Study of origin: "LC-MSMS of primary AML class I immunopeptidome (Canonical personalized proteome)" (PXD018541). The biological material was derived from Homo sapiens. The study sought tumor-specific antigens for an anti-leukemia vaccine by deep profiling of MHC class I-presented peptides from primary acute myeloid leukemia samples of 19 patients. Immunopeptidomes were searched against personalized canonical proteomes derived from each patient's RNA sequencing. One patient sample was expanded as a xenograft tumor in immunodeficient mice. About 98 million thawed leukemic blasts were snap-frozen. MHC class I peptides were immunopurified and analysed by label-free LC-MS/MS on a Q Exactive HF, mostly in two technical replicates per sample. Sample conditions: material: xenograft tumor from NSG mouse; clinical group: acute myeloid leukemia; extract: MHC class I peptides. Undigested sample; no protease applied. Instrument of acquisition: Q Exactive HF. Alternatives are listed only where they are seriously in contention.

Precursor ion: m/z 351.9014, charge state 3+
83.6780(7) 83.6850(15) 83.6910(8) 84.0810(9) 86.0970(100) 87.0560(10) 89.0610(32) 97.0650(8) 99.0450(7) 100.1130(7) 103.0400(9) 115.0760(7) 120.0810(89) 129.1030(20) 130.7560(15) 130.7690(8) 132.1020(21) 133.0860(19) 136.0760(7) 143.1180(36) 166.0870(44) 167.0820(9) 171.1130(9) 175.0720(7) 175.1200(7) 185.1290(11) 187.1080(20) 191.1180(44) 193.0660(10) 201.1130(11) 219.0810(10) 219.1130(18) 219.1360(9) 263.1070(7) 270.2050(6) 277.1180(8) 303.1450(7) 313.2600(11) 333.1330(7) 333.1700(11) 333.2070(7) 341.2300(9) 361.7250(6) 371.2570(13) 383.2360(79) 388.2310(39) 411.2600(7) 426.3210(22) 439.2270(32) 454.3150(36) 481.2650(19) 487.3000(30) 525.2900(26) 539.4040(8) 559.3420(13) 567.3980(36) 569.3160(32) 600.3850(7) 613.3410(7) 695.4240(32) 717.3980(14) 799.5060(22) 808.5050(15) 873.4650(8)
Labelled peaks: 175.1200 (y1 +R); 388.2310 (y3 +NV); 487.3000 (y4 +V); 600.3850 (y5 +L); 341.2300 (b3 +ARI); 454.3150 (b4 +I); 567.3980 (b5 +L); 426.3210 (a4); 539.4040 (a5); 86.0970 (Imm-L/I); 87.0560 (Imm-N)
Likeliest peptide: ARIILVNVR
How sure: high
Other possibilities: LARLLRGAAL, very low
Modified residues: none
Elemental formula: C47H88N16O11
Calculated monoisotopic mass: 1052.6818 Da
Mass error: +0.5 ppm
Bond coverage: 5 of 8
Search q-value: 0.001
From protein: Tetratricopeptide repeat protein 27 (TTC27, Q6P3X3)
Location: 164-172